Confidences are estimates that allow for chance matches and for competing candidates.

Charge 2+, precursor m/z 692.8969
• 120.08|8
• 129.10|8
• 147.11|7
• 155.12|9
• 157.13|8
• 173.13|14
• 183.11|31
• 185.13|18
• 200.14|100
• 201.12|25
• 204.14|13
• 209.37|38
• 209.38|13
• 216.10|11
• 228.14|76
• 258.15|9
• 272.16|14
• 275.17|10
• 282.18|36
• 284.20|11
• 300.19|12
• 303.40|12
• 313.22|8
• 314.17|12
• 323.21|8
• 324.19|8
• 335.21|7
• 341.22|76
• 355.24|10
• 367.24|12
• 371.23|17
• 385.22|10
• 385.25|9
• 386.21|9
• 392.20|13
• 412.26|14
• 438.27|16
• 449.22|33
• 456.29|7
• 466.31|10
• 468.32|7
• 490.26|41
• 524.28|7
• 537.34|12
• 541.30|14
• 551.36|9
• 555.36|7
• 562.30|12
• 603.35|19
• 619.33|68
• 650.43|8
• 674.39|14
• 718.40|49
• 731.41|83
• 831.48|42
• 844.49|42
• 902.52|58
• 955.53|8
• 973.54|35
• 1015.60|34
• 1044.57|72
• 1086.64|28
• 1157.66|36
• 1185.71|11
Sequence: NLLAEIGALSQQK
Estimated probability: 99%
Mods: none
Monoisotopic mass: 1383.7722 Da
Precursor mass error: +5.1 ppm
Matched intensity: 53%
Backbone bonds with an ion: 10 of 12
From protein: Serpin, putative (Spn43Ab, Q9U5W8)
Species: Drosophila melanogaster
Precursor neutral mass: 1383.779 Da
Order not fixed by the main ion series: N1-L2, S10-Q11
Interpreted peaks: 200.14: a2 | 731.41: y7 | 228.14: b2 | 341.22: b3 | 1044.57: y10 | 844.49: y8 | 490.26: y4 | 1157.66: y11 | 973.54: y9 | 603.35: y5 | 185.13: int. LA | 674.39: y6 | 541.30: b5 | 412.26: b4 | 272.16: int. ALS | 314.17: int. LAE | 216.10: int. SQ | 355.24: int. IGAL | 385.22: y3-18 | 275.17: y2 | 386.21: y3-17 | 258.15: y2-17 | 955.53: y9-18 | 129.10: y1-18 | 324.19: b3-17 | 323.21: b3-18 | 313.22: a3 | 157.13: int. LA-28 | 524.28: b5-17 | 147.11: y1
Likely also present: VTVALALVGIGGMGK (2+, m/z 693.42): 201.12: b2 | 204.14: y2 | 300.19: b3 | 371.23: b4 | 392.20: y4 | 449.22: y5 | 562.30: y6 | 619.33: y7 | 718.40: y8 | 831.48: y9 | 902.52: y10 | 1015.60: y11 | 1086.64: y12 | 1185.71: y13

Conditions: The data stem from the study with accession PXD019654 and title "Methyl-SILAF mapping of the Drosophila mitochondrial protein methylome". This sample is of Drosophila melanogaster origin. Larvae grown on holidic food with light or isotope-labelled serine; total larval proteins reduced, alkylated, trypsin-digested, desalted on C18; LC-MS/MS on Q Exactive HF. The enzyme used for digestion was trypsin. Frag. method: HCD.